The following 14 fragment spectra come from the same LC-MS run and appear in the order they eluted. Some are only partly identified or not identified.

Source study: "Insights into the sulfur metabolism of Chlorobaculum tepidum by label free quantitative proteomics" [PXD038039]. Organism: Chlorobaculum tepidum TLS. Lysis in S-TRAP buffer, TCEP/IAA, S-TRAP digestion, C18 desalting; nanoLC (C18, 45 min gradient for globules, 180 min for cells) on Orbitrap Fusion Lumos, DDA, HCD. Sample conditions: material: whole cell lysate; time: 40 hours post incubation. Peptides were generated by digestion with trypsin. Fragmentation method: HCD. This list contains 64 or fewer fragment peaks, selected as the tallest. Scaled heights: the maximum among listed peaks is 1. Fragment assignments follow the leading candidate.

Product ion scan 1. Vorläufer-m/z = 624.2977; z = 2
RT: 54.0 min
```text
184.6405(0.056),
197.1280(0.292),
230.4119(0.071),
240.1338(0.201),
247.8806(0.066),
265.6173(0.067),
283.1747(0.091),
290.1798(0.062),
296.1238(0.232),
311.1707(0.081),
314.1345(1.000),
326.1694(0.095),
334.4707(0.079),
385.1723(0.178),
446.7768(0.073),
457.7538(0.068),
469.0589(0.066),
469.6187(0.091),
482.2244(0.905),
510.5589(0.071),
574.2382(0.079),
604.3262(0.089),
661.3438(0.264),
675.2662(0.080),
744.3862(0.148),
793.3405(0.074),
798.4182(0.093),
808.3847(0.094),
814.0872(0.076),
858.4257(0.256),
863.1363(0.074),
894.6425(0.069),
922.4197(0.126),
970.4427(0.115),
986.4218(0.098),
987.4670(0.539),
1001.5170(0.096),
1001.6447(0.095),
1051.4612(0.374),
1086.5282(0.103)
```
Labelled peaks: 604.3262 -> y5; 661.3438 -> y6 +G; 808.3847 -> y7 +M(ox); 922.4197 -> y8 +N; 1051.4612 -> y9 +E; 197.1280 -> b2 +PV; 326.1694 -> b3 +E; 858.4257 -> y8-CH4SO; 987.4670 -> y9-CH4SO; 1086.5282 -> y10-CH4SO
Top hit: PVENM(ox)GAQMVR
Chance of being right: 99%
Formula: C50H86N16O17S2
Error: +0.8 ppm
Cleavage: one end was not made by the enzyme

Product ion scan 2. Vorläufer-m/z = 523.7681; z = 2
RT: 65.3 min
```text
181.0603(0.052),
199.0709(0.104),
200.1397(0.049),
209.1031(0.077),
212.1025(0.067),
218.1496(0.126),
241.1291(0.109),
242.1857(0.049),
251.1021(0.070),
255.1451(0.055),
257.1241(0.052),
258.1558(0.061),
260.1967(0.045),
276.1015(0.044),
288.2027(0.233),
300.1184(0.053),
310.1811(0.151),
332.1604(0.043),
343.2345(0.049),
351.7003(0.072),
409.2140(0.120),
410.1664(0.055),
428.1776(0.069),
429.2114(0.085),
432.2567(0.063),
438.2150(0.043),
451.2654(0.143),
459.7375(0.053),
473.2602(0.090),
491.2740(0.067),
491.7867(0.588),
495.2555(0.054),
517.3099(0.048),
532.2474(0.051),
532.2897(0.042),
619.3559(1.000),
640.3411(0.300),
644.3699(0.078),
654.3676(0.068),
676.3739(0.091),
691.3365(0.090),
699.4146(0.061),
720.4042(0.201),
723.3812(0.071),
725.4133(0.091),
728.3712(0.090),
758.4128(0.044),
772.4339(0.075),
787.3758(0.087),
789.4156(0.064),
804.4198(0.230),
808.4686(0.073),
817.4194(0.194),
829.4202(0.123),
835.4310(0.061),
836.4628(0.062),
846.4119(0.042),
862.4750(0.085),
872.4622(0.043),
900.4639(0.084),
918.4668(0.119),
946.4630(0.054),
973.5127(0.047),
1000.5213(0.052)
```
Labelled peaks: 288.2027 -> y2 +LR; 451.2654 -> y3 +Y; 619.3559 -> y5 +PA; 310.1811 -> y5^2; 720.4042 -> y6 +T; 817.4194 -> y7 +D(-h2o); 409.2140 -> y7^2; 918.4668 -> y8 +T; 459.7375 -> y8^2; 495.2555 -> y9^2 +A; 428.1776 -> b5; 351.7003 -> y6-H2O^2; 900.4639 -> y8-H2O; 212.1025 -> b3-H2O; 410.1664 -> b5-H2O; 300.1184 -> internal-TD(-h2o)T; 332.1604 -> internal-PAY
Top hit: GATD(-h2o)TPAYLR
Chance of being right: 55%
Also possible: GAT(-h2o)DTPAYLR [30%]

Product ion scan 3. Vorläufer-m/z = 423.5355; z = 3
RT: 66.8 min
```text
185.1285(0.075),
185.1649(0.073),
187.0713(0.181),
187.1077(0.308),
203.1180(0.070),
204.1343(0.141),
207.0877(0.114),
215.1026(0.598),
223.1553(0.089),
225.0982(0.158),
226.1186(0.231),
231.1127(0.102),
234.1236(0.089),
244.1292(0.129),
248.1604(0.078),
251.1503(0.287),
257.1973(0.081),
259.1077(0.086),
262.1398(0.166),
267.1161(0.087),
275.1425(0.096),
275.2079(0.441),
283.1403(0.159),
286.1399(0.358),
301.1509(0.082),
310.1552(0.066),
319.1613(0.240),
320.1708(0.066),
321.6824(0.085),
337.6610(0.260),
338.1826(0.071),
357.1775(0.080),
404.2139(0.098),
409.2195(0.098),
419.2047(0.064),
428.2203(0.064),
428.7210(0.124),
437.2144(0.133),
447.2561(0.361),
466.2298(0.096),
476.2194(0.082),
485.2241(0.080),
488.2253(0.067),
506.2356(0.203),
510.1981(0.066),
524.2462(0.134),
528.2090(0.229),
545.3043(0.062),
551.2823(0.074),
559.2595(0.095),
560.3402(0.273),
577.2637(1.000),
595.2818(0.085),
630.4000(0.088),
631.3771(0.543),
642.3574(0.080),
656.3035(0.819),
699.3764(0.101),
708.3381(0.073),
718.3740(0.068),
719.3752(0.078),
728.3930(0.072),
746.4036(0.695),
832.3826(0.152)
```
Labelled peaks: 262.1398 -> y2 +DK; 319.1613 -> y3 +G; 466.2298 -> y4 +F; 577.2637 -> y5 +Q(-nh3); 337.6610 -> y6^2 +P; 832.3826 -> y8 +SA; 485.2241 -> y9^2 +H; 187.0713 -> b2 +DA; 437.2144 -> b4 +LH; 524.2462 -> b5 +S; 595.2818 -> b6 +A; 244.1292 -> y2-H2O; 301.1509 -> y3-H2O; 656.3035 -> y6-H2O; 476.2194 -> y9-H2O^2; 419.2047 -> b4-H2O; 506.2356 -> b5-H2O; 409.2195 -> a4; 320.1708 -> internal-LHS-H2O; 338.1826 -> internal-LHS; 528.2090 -> internal-PQ(-nh3)FGD
Top hit: DALHSAPQ(-nh3)FGDK
Chance of being right: 75%
Also possible: anything else [25%]

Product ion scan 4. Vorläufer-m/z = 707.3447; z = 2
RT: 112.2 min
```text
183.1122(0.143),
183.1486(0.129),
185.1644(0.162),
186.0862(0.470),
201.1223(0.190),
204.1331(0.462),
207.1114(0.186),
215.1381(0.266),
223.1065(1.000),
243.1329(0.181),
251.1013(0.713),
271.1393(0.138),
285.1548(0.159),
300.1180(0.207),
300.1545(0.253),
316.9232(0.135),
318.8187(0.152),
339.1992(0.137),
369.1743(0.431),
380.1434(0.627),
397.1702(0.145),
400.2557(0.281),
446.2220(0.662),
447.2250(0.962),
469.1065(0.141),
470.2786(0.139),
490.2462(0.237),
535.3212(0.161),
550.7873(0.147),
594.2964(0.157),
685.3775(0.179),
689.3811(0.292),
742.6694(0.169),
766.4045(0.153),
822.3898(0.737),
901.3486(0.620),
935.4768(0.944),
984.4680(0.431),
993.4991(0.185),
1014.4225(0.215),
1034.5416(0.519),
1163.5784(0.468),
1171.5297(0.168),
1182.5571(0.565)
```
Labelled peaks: 204.1331 -> y2 +GK; 400.2557 -> y4 +PV; 822.3898 -> y8; 935.4768 -> y9 +L; 1034.5416 -> y10 +V; 1163.5784 -> y11 +E; 251.1013 -> b2 +SY; 380.1434 -> b3 +E; 901.3486 -> b8; 1014.4225 -> b9 +I; 223.1065 -> a2
Top hit: SYEVLGDDIPVGK with a sodium ion in place of a proton (+21.982 Da) (unlocalised)
Chance of being right: 90%

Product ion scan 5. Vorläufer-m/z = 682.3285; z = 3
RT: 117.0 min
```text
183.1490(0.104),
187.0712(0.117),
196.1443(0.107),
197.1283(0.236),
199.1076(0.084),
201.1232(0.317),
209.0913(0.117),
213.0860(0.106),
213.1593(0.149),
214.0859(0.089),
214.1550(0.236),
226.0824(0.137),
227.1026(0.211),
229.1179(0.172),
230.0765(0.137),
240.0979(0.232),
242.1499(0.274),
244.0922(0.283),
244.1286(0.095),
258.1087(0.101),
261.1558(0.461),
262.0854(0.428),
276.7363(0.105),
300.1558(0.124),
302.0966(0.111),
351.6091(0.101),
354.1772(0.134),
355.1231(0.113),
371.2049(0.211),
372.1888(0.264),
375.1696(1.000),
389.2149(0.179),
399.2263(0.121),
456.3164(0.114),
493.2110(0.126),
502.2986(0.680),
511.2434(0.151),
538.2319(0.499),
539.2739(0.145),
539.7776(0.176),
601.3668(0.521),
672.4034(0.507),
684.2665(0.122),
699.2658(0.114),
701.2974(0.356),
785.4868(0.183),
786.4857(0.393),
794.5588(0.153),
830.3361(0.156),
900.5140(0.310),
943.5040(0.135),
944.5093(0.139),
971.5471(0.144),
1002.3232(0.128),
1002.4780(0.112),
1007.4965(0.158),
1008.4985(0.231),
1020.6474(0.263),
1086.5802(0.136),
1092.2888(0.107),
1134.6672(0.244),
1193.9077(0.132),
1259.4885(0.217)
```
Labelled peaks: 261.1558 -> y2 +NK; 389.2149 -> y3 +Q; 502.2986 -> y4 +L; 601.3668 -> y5 +V; 672.4034 -> y6 +A; 785.4868 -> y7 +L; 900.5140 -> y8 +D; 971.5471 -> y9 +A; 1086.5802 -> y10 +D; 262.0854 -> b2 +M(ox)N; 375.1696 -> b3 +I; 538.2319 -> b4 +Y; 701.2974 -> b5 +Y; 830.3361 -> b6 +E; 1259.4885 -> b10; 244.1286 -> y2-NH3; 371.2049 -> y3-H2O; 372.1888 -> y3-NH3; 684.2665 -> b5-NH3; 187.0712 -> internal-DA; 201.1232 -> internal-DL-CO; 213.1593 -> internal-VL; 214.1550 -> internal-LQ-CO; 229.1179 -> internal-DL; 240.0979 -> internal-EQ-H2O; 242.1499 -> internal-LQ; 244.0922 -> internal-QD; 258.1087 -> internal-EQ; 300.1558 -> internal-ADL; 302.0966 -> internal-DAD; 399.2263 -> internal-DLAV; 786.4857 -> y7 13C
Top hit: M(ox)NIYYEQDADLAVLQNK picked at isotope +1
Chance of being right: 99%
Formula: C89H138N22O31S

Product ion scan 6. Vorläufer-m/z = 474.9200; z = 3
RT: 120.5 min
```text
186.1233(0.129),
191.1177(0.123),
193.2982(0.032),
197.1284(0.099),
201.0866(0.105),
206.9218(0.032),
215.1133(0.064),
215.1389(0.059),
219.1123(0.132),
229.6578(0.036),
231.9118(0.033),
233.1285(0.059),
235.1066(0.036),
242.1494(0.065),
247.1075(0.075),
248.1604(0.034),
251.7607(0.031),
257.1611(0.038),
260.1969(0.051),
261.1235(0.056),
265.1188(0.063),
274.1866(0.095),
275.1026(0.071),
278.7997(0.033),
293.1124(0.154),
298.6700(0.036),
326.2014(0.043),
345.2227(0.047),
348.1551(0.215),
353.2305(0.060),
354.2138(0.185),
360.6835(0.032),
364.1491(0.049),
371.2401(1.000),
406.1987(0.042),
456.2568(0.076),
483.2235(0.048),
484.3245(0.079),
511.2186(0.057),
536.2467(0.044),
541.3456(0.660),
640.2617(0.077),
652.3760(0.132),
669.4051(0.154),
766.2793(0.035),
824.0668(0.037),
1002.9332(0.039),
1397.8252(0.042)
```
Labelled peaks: 274.1866 -> y2 +VR; 371.2401 -> y3 +P; 186.1233 -> y3^2; 484.3245 -> y4 +I; 541.3456 -> y5 +G; 669.4051 -> y6 +Q; 219.1123 -> b2 +FA; 348.1551 -> b3 +E; 511.2186 -> b4 +Y; 640.2617 -> b5 +E; 257.1611 -> y2-NH3; 353.2305 -> y3-H2O; 354.2138 -> y3-NH3; 652.3760 -> y6-NH3; 191.1177 -> a2; 483.2235 -> a4; 197.1284 -> internal-PV; 201.0866 -> internal-AE; 242.1494 -> internal-LQ; 265.1188 -> internal-EY-CO; 275.1026 -> internal-EY-H2O; 293.1124 -> internal-EY; 364.1491 -> internal-AEY; 406.1987 -> internal-YEL
Top hit: FAEYELQGIPVR picked at isotope +1
Chance of being right: 99%
Formula: C66H100N16O19

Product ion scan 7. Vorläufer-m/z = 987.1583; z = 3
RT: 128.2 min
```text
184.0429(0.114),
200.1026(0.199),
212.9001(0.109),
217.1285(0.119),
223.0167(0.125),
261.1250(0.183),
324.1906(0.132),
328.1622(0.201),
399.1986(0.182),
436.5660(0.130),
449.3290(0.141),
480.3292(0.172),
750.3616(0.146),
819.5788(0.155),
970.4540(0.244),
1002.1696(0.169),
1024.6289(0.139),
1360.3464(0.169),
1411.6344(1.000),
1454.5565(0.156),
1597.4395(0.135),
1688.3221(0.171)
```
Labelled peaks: 750.3616 -> y5; 970.4540 -> y7 +GY; 1411.6344 -> y11; 200.1026 -> b3 +AGA; 328.1622 -> b4 +Q; 399.1986 -> b5 +A; 261.1250 -> internal-PY
Top hit: AGAQAILSVAPYYNKPSQEGYYQHFR picked at isotope +1
Chance of being right: 60%
Also possible: anything else [40%]

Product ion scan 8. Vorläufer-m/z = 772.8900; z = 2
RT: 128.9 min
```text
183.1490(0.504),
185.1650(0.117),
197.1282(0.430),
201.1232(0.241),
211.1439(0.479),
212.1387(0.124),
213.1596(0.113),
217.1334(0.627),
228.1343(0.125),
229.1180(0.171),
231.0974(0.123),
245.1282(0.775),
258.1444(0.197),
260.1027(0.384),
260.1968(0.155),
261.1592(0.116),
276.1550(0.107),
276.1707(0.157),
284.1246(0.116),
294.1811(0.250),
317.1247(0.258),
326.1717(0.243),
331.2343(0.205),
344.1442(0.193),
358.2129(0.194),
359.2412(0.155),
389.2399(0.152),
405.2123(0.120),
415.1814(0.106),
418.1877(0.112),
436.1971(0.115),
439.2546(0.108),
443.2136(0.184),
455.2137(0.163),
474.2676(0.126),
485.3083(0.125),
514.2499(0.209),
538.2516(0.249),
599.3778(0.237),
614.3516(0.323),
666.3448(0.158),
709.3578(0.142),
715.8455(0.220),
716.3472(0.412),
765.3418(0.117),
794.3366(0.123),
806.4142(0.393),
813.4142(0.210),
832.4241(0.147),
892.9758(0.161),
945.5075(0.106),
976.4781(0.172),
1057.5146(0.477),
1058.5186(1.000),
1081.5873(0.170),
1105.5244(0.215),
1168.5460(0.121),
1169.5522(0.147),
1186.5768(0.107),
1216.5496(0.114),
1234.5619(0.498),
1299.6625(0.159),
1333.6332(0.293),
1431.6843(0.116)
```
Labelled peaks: 294.1811 -> y2 +FK; 538.2516 -> y4 +DE; 666.3448 -> y5 +K; 813.4142 -> y6 +F; 976.4781 -> y7 +Y; 1105.5244 -> y8 +E; 1234.5619 -> y9 +E; 1333.6332 -> y10 +V; 715.8455 -> y11^2 +P; 211.1439 -> b2 +LP; 439.2546 -> b4 +VE; 276.1707 -> y2-H2O; 405.2123 -> y3-H2O; 1216.5496 -> y9-H2O; 183.1490 -> a2; 326.1717 -> internal-PVE; 455.2137 -> internal-PVEE; 765.3418 -> internal-PVEEYF; 716.3472 -> y11^2 13C
Top hit: LPVEEYFKDEFK picked at isotope +1
Chance of being right: 99%
Formula: C74H106N14O22

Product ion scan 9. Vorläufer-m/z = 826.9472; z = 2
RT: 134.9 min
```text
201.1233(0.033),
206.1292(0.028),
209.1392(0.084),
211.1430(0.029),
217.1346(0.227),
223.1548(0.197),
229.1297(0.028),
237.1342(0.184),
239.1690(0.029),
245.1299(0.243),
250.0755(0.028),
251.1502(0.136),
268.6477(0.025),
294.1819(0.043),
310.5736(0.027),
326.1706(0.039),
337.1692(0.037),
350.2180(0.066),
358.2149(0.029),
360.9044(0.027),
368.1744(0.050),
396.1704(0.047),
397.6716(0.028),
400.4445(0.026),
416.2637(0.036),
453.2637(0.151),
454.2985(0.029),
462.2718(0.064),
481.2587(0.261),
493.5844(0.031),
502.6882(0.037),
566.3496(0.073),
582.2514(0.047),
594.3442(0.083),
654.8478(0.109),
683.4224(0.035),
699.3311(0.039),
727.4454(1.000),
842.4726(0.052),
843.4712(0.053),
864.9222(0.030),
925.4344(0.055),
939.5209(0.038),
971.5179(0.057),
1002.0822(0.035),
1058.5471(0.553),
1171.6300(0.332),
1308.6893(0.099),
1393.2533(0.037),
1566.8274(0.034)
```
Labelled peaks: 416.2637 -> y4; 727.4454 -> y7 +PLT; 842.4726 -> y8 +D; 971.5179 -> y9 +E; 1058.5471 -> y10 +S; 1171.6300 -> y11 +I; 1308.6893 -> y12 +H; 654.8478 -> y12^2; 245.1299 -> b2 +LM; 481.2587 -> b4 +VH; 594.3442 -> b5 +I; 229.1297 -> y2-NH3; 217.1346 -> a2; 453.2637 -> a4; 566.3496 -> a5; 201.1233 -> internal-IS; 209.1392 -> internal-VH-CO; 211.1430 -> internal-PL; 223.1548 -> internal-HI-CO; 237.1342 -> internal-VH; 251.1502 -> internal-HI; 326.1706 -> internal-DPL; 350.2180 -> internal-VHI; 368.1744 -> internal-MVH; 843.4712 -> y8 13C
Top hit: LMVHISEDPLTAVAR picked at isotope +1
Chance of being right: 99%
Formula: C72H122N20O22S

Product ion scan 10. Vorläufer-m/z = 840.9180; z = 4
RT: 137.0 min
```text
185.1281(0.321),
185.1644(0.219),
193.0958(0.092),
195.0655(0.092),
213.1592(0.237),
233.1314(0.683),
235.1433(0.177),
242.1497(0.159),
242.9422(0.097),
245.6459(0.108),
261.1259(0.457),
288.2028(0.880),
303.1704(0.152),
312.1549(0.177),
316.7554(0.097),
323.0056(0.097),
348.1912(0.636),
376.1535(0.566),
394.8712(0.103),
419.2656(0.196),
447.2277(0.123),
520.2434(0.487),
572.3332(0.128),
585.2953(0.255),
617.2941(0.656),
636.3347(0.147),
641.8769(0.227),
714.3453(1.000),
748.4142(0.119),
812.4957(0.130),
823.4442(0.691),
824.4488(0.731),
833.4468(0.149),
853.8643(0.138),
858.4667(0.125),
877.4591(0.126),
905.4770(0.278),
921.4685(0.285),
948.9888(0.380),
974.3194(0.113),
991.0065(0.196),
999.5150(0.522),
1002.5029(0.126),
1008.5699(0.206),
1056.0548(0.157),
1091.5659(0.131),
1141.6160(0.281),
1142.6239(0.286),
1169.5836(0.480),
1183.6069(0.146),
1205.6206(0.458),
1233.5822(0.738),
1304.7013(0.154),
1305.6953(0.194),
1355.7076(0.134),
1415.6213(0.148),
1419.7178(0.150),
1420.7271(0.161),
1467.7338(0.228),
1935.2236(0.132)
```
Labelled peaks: 288.2028 -> y2 +LR; 641.8769 -> y11^2; 833.4468 -> y15^2; 905.4770 -> y17^2 +GS; 948.9888 -> y18^2 +S; 999.5150 -> y19^2 +T; 1056.0548 -> y20^2 +I; 824.4488 -> y15-H2O^2; 991.0065 -> y19-NH3^2
Top hit: YSDDPASATNGGLITSGSGNPDLEVATLRPDLR picked at isotope +1
Chance of being right: 55%
Also possible: anything else [45%]

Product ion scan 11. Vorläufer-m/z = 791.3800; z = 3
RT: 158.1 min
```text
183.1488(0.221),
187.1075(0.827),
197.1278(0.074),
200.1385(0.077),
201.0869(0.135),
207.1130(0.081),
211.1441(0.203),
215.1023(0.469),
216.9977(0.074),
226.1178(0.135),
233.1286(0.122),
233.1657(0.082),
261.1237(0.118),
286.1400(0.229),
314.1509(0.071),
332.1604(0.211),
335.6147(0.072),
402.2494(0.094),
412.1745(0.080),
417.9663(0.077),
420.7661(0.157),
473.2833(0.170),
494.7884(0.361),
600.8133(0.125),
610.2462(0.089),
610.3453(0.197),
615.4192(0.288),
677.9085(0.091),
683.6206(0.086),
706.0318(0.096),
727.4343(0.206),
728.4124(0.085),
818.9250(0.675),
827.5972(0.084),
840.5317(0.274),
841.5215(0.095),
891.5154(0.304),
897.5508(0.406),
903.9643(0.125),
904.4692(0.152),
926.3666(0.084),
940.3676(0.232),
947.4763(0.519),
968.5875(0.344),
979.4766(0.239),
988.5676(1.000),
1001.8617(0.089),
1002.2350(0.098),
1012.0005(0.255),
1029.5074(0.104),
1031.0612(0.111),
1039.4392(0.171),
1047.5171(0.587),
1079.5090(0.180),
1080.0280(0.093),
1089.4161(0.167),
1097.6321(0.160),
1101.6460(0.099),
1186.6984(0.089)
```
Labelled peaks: no assignments
Top hit: none found

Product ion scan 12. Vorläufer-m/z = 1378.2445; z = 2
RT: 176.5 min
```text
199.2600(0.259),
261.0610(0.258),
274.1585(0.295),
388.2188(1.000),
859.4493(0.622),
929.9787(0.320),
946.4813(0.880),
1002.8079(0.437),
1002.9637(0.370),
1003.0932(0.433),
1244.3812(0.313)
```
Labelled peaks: 388.2188 -> y4; 859.4493 -> y9; 946.4813 -> y10 +S
Top hit: GADLTGATLIGVNLTNALISPATTTPSGK picked at isotope +1
Chance of being right: 35%
Also possible: GADLTGATLIGVN(deam)LTNALISPATTTPSGK [15%]; GADLTGATLIGVNLTN(deam)ALISPATTTPSGK [10%]; anything else [40%]

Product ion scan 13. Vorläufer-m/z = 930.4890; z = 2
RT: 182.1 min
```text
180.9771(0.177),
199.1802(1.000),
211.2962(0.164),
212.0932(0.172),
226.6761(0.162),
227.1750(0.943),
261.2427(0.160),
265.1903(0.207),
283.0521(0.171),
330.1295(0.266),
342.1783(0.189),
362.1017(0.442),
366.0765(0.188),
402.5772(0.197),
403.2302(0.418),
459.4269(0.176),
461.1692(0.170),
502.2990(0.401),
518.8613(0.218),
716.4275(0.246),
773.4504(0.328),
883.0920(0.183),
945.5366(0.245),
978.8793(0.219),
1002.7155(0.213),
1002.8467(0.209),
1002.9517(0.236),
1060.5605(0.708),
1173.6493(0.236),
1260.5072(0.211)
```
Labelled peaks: 403.2302 -> y4; 502.2990 -> y5 +V; 716.4275 -> y7 +TI; 773.4504 -> y8 +G; 945.5366 -> y10 +TA; 1060.5605 -> y11 +D; 1173.6493 -> y12 +I; 227.1750 -> b2 +LL; 199.1802 -> a2; 330.1295 -> internal-VDD; 362.1017 -> internal-DDM; 461.1692 -> internal-VDDM
Top hit: LLVDDMIDTAGTIVNAAK
Chance of being right: 90%
Formula: C80H138N20O28S
Error: -4.1 ppm
Cleavage: one end was not made by the enzyme

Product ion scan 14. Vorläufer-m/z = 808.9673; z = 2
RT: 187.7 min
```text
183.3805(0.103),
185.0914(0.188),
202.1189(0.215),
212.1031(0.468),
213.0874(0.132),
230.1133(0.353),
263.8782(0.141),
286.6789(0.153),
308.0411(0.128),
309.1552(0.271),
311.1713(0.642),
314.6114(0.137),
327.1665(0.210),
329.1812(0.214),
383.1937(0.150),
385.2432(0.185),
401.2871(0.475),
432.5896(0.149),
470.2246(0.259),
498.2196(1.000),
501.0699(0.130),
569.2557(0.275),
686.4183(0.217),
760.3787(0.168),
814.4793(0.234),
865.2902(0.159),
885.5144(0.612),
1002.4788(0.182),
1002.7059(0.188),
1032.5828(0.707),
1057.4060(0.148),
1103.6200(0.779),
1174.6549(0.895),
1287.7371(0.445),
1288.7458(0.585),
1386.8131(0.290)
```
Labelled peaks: 401.2871 -> y3 +LIR; 686.4183 -> y6 +VAD; 814.4793 -> y7 +Q; 885.5144 -> y8 +A; 1032.5828 -> y9 +F; 1103.6200 -> y10 +A; 1174.6549 -> y11 +A; 1287.7371 -> y12 +L; 1386.8131 -> y13 +V; 230.1133 -> b2 +QT; 329.1812 -> b3 +V; 212.1031 -> b2-H2O; 213.0874 -> b2-NH3; 311.1713 -> b3-H2O; 202.1189 -> a2; 385.2432 -> internal-TVLA; 1288.7458 -> y12 13C
Top hit: QTVLAAFAQVADLIR picked at isotope +1
Chance of being right: 99%
Formula: C73H122N20O21